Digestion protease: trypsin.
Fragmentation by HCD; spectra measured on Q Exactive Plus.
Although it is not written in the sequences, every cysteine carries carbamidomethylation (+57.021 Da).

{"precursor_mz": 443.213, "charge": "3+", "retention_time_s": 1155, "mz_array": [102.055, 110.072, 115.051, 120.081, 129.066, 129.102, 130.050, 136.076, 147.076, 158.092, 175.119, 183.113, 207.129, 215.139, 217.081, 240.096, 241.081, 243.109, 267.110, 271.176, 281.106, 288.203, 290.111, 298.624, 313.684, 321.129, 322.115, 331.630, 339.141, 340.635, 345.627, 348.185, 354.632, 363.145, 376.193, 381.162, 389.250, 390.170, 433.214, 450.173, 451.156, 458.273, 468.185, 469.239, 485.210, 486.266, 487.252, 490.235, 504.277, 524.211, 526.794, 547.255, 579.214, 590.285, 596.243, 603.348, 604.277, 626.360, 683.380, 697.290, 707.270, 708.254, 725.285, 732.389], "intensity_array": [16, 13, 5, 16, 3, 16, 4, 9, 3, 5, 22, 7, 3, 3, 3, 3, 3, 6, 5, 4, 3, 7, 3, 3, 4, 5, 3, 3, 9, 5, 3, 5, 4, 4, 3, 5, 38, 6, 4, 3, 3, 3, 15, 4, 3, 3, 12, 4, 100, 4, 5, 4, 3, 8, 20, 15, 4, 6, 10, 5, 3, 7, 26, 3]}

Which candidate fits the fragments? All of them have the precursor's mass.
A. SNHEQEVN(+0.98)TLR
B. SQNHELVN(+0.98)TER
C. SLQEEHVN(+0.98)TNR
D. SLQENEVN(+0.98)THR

A.

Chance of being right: 99%
Identified fragments:
ion	m/z
y4	504.277
y3	389.250
b6	725.285
y1	175.119
b5	596.243
imm. E	102.055
y5	603.348
b4	468.185
imm. H	110.072
y4-NH3	487.252
b3	339.141
b6-NH3	708.254
y2	288.203
int HE	267.110
b3-H2O	321.129
y1-NH3	158.092
a6	697.290
b6++	363.145
y2-NH3	271.176
b6-NH3++	354.632
int HEQE	524.211
b6-H2O	707.270
b3-NH3	322.115
b4-H2O	450.173
y6	732.389
b4-NH3	451.156
b5-NH3	579.214
int N(+0.98)T	217.081
int TL	215.139
b5++	298.624
y4-H2O	486.266
b5-NH3++	290.111